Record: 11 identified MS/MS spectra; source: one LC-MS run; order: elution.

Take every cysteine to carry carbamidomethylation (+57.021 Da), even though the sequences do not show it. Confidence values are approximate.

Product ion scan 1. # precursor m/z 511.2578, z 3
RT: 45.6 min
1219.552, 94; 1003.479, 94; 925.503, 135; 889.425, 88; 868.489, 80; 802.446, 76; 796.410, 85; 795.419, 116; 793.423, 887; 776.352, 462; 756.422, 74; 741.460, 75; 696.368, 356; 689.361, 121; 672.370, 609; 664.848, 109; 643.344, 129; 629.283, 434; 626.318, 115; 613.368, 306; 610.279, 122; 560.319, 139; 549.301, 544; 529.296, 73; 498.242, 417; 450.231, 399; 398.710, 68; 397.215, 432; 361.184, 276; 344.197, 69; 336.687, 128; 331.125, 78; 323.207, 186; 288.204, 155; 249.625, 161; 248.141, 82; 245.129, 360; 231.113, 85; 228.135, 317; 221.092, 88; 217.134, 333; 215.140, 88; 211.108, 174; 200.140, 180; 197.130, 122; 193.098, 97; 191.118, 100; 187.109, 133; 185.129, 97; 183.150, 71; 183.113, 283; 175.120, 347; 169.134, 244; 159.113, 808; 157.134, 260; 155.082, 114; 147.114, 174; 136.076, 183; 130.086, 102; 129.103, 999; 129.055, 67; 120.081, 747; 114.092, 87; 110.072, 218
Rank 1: KAITDNLFMHGER
ID confidence: 90%
Interpreted peaks: 175.120 (y1), 361.184 (y3), 498.242 (y4), 249.625 (y4²⁺), 629.283 (y5), 776.352 (y6), 889.425 (y7), 1003.479 (y8), 1219.552 (y10), 610.279 (y10²⁺), 200.140 (b2), 529.296 (b5), 643.344 (b6), 756.422 (b7), 183.113 (b2-NH3), 626.318 (b6-NH3), 331.125 (int. TDN), 110.072 (immonium H), 120.081 (immonium F)

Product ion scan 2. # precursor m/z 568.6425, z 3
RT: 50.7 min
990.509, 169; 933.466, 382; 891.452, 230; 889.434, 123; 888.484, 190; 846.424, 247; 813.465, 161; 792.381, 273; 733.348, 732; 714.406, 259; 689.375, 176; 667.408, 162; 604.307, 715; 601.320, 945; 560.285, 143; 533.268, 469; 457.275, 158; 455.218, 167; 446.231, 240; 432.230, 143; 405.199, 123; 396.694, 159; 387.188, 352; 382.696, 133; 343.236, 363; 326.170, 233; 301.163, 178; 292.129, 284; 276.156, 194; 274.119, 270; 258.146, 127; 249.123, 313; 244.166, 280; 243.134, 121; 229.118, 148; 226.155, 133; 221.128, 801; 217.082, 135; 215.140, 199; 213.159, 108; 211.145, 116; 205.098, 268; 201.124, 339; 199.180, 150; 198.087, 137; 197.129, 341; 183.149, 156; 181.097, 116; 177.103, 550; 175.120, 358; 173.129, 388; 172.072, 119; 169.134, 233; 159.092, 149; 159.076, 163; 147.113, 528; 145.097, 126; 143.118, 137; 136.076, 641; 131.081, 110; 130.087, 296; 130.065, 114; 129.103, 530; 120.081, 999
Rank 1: GPHHLSYVVLPVEEK
ID confidence: 99%
Interpreted peaks: 147.113 (y1), 276.156 (y2), 405.199 (y3), 601.320 (y5), 301.163 (y5²⁺), 714.406 (y6), 813.465 (y7), 792.381 (b7), 396.694 (b7²⁺), 891.452 (b8), 446.231 (b8²⁺), 990.509 (b9), 129.103 (y1-H2O), 130.087 (y1-NH3), 258.146 (y2-H2O), 387.188 (y3-H2O), 326.170 (int. PVE), 455.218 (int. PVEE), 136.076 (immonium Y)

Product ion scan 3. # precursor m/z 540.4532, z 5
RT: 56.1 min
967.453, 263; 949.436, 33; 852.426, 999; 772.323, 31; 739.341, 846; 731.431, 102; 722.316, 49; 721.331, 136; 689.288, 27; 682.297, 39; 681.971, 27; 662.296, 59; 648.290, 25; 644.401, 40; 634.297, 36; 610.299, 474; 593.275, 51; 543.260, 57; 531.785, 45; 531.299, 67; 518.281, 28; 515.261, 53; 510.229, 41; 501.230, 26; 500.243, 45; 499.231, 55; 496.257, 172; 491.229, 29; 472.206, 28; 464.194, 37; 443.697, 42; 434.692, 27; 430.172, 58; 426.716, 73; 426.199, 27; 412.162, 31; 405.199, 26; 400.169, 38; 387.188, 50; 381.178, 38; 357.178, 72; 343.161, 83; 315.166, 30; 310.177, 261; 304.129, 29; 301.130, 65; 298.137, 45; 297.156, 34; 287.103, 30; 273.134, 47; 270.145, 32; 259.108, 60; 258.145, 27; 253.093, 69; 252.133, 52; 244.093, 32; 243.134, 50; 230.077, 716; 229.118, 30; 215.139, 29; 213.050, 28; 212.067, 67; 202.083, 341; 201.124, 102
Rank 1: HDFVYHSIIQYHCIDDHIEEK
ID confidence: 90%
Interpreted peaks: 405.199 (y3), 518.281 (y4), 648.290 (y10²⁺), 253.093 (b2), 499.231 (b4), 662.296 (b5), 443.697 (b7²⁺), 500.243 (b8²⁺), 681.971 (b16³⁺), 258.145 (y2-H2O), 387.188 (y3-H2O), 434.692 (b7-H2O²⁺), 491.229 (b8-H2O²⁺), 634.297 (a5)

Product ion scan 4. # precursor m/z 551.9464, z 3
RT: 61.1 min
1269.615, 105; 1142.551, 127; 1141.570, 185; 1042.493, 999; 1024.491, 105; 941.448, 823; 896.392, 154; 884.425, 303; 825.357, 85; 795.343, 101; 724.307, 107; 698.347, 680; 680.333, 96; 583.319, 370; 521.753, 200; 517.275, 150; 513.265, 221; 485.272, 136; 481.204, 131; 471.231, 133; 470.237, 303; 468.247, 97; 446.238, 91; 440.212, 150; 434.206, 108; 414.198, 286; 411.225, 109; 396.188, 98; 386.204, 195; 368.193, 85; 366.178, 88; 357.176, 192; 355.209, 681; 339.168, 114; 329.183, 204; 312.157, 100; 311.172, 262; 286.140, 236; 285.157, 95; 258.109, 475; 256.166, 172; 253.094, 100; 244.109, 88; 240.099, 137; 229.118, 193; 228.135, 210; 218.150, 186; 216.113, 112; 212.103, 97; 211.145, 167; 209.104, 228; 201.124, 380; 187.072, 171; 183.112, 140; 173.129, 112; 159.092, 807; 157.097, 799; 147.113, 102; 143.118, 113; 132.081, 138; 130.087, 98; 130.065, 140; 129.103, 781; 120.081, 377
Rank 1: VGVEGAVTGWDLDHAK
ID confidence: 99%
Interpreted peaks: 147.113 (y1), 218.150 (y2), 355.209 (y3), 470.237 (y4), 583.319 (y5), 698.347 (y6), 884.425 (y7), 941.448 (y8), 471.231 (y8²⁺), 1042.493 (y9), 521.753 (y9²⁺), 1141.570 (y10), 1269.615 (y12), 157.097 (b2), 256.166 (b3), 513.265 (b6), 130.087 (y1-NH3), 201.124 (y2-NH3), 680.333 (y6-H2O), 434.206 (y7-NH3²⁺), 1024.491 (y9-H2O), 129.103 (a2), 485.272 (a6), 187.072 (int. EG), 209.104 (int. HA), 216.113 (int. GW-CO), 228.135 (int. GAV), 229.118 (int. VE), 240.099 (int. EGA-H2O), 244.109 (int. GW), 253.094 (int. DH), 258.109 (int. EGA), 286.140 (int. GVE), 329.183 (int. GAVT), 357.176 (int. VEGA), 366.178 (int. LDH), 481.204 (int. DLDH), 159.092 (immonium W)

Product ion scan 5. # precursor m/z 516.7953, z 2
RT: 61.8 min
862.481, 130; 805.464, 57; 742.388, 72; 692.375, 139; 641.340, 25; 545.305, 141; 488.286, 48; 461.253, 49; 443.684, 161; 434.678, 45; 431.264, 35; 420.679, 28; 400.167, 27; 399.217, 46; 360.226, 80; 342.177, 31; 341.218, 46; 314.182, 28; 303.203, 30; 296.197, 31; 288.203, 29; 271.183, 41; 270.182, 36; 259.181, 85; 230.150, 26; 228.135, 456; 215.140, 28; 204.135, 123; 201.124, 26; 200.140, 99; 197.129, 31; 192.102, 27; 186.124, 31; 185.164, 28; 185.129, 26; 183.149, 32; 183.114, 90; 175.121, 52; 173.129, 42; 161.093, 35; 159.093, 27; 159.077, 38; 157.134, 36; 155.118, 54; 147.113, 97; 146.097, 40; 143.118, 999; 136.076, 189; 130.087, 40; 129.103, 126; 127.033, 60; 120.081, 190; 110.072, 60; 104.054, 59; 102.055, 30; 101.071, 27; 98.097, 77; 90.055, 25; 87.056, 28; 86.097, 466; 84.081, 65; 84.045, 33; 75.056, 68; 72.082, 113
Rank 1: AVGLFGVNQK
ID confidence: 98%
Interpreted peaks: 147.113 (y1), 692.375 (y6), 805.464 (y7), 862.481 (y8), 228.135 (b3), 341.218 (b4), 488.286 (b5), 545.305 (b6), 129.103 (y1-H2O), 130.087 (y1-NH3), 143.118 (a2), 200.140 (a3), 270.182 (int. VGL), 342.177 (int. VNQ), 72.082 (immonium V), 84.045 (immonium Q-NH3), 84.081 (immonium K-NH3), 86.097 (immonium L/I), 87.056 (immonium N), 101.071 (immonium Q), 120.081 (immonium F)

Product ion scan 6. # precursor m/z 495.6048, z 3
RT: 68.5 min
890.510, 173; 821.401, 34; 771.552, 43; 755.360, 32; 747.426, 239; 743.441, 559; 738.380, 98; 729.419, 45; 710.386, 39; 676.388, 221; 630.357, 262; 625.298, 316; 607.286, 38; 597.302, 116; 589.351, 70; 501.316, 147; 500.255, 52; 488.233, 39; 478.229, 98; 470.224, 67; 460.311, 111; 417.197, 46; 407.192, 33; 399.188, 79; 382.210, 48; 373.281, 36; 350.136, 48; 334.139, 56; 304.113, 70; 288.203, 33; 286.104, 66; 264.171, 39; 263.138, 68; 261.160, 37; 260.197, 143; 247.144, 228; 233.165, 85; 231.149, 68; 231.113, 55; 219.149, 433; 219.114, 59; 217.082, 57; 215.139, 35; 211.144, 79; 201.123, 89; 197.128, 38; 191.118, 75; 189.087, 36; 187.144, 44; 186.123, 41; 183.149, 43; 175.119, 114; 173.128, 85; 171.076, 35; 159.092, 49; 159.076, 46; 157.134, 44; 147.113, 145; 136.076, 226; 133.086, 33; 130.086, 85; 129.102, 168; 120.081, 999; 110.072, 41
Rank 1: KYDAFLASESLIK
ID confidence: 99%
Interpreted peaks: 147.113 (y1), 260.197 (y2), 373.281 (y3), 187.144 (y3²⁺), 460.311 (y4), 589.351 (y5), 676.388 (y6), 747.426 (y7), 407.192 (b3), 478.229 (b4), 625.298 (b5), 738.380 (b6), 129.102 (y1-H2O), 130.086 (y1-NH3), 729.419 (y7-H2O), 607.286 (b5-H2O), 264.171 (a2), 597.302 (a5), 710.386 (a6), 159.076 (int. AS), 173.128 (int. SL-CO), 189.087 (int. SE-CO), 191.118 (int. AF-CO), 201.123 (int. SL), 217.082 (int. SE), 219.114 (int. AF), 233.165 (int. FL-CO), 261.160 (int. FL), 286.104 (int. SES-H2O), 304.113 (int. SES), 334.139 (int. DAF), 350.136 (int. YDA), 417.197 (int. SESL), 120.081 (immonium F), 136.076 (immonium Y)

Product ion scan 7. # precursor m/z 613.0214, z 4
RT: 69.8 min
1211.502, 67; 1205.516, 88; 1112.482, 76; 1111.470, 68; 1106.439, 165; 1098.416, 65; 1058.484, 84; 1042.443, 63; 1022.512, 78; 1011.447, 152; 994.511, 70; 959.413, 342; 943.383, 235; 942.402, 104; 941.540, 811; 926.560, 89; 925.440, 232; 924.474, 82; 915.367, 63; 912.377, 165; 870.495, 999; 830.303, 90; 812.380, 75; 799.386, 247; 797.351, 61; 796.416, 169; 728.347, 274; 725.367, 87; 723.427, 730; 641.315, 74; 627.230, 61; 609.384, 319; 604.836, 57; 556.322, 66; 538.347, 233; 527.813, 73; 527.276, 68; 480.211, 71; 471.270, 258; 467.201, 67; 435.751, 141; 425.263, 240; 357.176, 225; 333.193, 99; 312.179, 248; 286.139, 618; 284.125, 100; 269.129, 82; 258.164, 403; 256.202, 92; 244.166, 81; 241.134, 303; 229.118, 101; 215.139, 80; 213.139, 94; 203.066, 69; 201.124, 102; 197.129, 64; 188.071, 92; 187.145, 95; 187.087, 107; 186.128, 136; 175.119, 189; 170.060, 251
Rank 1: WVFEDEHDGIYVCASNGHWK
ID confidence: 90%
Interpreted peaks: 333.193 (y2), 527.276 (y4), 641.315 (y5), 728.347 (y6), 799.386 (y7), 959.413 (y8), 480.211 (y8²⁺), 1058.484 (y9), 943.383 (b7), 258.164 (a2)
Likely interfering peptide: DGLAFNALIHR, charge 2, m/z 613.84; its peaks: 175.119 (y1), 286.139 (b3), 312.179 (y2), 357.176 (b4), 425.263 (y3), 538.347 (y4), 609.384 (y5), 723.427 (y6), 870.495 (y7)

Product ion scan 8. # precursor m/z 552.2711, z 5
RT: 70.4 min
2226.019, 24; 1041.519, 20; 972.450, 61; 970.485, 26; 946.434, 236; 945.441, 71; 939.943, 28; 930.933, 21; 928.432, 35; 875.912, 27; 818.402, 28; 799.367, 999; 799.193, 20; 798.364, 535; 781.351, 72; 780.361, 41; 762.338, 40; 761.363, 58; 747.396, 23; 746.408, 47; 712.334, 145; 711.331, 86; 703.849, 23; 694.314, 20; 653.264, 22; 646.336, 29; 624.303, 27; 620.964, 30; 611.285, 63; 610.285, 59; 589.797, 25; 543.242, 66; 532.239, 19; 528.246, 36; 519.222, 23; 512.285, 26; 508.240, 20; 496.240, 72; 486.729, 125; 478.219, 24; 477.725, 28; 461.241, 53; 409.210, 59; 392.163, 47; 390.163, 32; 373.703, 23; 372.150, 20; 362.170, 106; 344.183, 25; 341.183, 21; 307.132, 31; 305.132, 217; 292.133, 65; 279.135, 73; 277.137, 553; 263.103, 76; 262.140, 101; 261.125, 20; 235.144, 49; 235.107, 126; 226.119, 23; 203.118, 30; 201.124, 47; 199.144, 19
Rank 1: DFVVYVGVEDLDDLHASHPHHVEK
ID confidence: 90%
Interpreted peaks: 512.285 (y4), 373.703 (y6²⁺), 970.485 (y8), 1041.519 (y9), 589.797 (y10²⁺), 646.336 (y11²⁺), 703.849 (y12²⁺), 761.363 (y13²⁺), 939.943 (y16²⁺), 263.103 (b2), 362.170 (b3), 461.241 (b4), 624.303 (b5), 930.933 (y16-H2O²⁺), 235.107 (a2)

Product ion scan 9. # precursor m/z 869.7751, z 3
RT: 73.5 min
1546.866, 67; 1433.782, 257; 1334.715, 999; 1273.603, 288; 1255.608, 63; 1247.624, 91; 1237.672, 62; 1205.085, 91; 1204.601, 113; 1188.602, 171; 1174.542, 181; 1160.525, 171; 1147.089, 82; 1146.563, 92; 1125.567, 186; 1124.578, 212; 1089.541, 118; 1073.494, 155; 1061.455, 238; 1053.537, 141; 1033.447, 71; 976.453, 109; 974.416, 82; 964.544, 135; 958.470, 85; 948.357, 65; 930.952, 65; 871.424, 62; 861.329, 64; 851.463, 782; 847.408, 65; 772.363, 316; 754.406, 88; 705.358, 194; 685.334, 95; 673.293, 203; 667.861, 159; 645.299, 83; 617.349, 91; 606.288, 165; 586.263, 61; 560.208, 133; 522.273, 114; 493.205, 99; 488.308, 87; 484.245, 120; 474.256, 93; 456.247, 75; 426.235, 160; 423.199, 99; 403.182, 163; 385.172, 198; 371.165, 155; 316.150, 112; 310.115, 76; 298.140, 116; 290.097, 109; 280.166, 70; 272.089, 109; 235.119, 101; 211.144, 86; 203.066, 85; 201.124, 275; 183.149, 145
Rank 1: LSDSVSYGDHIVPICLPHEELVK
ID confidence: 99%
Interpreted peaks: 488.308 (y4), 617.349 (y5), 754.406 (y6), 851.463 (y7), 426.235 (y7²⁺), 964.544 (y8), 1124.578 (y9), 1237.672 (y10), 1334.715 (y11), 667.861 (y11²⁺), 1433.782 (y12), 1546.866 (y13), 1053.537 (y18²⁺), 1247.624 (y22²⁺), 201.124 (b2), 316.150 (b3), 403.182 (b4), 1061.455 (b10), 1174.542 (b11), 1273.603 (b12), 298.140 (b3-H2O), 385.172 (b4-H2O), 484.245 (b5-H2O), 183.149 (int. PI-CO), 203.066 (int. SD), 211.144 (int. PI), 235.119 (int. PH), 272.089 (int. SDS-H2O), 290.097 (int. SDS), 310.115 (int. GDH), 423.199 (int. GDHI), 493.205 (int. PHEE), 606.288 (int. PHEEL), 705.358 (int. PHEELV)

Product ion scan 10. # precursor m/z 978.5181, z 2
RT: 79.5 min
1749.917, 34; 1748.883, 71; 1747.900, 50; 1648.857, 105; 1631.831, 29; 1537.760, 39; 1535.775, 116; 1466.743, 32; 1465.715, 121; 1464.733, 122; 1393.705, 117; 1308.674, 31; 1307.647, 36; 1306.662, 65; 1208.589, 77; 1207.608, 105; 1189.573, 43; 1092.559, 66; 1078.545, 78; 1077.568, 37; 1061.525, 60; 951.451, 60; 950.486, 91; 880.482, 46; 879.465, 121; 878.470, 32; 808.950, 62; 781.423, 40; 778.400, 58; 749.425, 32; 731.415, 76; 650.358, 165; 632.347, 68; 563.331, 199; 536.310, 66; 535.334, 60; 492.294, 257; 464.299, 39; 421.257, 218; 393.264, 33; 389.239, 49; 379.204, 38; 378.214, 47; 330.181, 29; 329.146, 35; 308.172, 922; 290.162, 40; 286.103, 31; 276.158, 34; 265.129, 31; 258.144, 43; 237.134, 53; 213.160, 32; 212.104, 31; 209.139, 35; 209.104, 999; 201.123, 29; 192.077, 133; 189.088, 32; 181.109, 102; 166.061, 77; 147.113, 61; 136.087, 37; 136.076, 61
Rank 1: AHVLAASVEQATQNFLEK
ID confidence: 90%
Interpreted peaks: 147.113 (y1), 276.158 (y2), 389.239 (y3), 536.310 (y4), 778.400 (y6), 879.465 (y7), 950.486 (y8), 1078.545 (y9), 1207.608 (y10), 1393.705 (y12), 1464.733 (y13), 1535.775 (y14), 1648.857 (y15), 1747.900 (y16), 209.104 (b2), 308.172 (b3), 421.257 (b4), 492.294 (b5), 563.331 (b6), 650.358 (b7), 749.425 (b8), 878.470 (b9), 1077.568 (b11), 1306.662 (b13), 258.144 (y2-H2O), 1061.525 (y9-NH3), 1189.573 (y10-H2O), 1631.831 (y15-NH3), 290.162 (b3-H2O), 632.347 (b7-H2O), 731.415 (b8-H2O), 181.109 (a2), 393.264 (a4), 464.299 (a5), 535.334 (a6), 209.139 (int. HV-CO), 213.160 (int. VL), 237.134 (int. HV), 329.146 (int. EQA)

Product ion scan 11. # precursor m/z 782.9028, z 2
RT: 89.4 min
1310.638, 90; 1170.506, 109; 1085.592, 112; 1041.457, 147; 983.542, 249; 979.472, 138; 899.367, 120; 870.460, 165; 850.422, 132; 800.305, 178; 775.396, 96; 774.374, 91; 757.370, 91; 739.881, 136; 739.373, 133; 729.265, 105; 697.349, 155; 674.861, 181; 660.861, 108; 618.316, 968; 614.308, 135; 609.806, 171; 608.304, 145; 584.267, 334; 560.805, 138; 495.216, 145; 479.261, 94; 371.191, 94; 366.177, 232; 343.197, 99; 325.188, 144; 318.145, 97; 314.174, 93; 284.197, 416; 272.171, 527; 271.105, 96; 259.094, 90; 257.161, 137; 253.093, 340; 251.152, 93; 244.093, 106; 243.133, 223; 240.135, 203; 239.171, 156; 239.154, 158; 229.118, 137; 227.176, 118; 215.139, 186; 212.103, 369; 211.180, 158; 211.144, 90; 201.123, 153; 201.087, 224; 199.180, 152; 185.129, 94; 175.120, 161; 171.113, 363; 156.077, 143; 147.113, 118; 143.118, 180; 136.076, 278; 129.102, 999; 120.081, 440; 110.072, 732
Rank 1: QKELEEIYM(ox)LPR
ID confidence: 90%
Interpreted peaks: 175.120 (y1), 272.171 (y2), 257.161 (b2), 757.370 (b6), 870.460 (b7), 239.154 (b2-H2O), 240.135 (b2-NH3), 739.373 (b6-H2O), 136.076 (immonium Y)

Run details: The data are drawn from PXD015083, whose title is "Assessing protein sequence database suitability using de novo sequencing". Conditions of this sample: organism: Leucoraja erinacea (little skate); material: ampullae of Lorenzini hydrogel; extract: tryptic digest, MCX solid phase extraction. Enzyme: trypsin. Fragmentation method: HCD.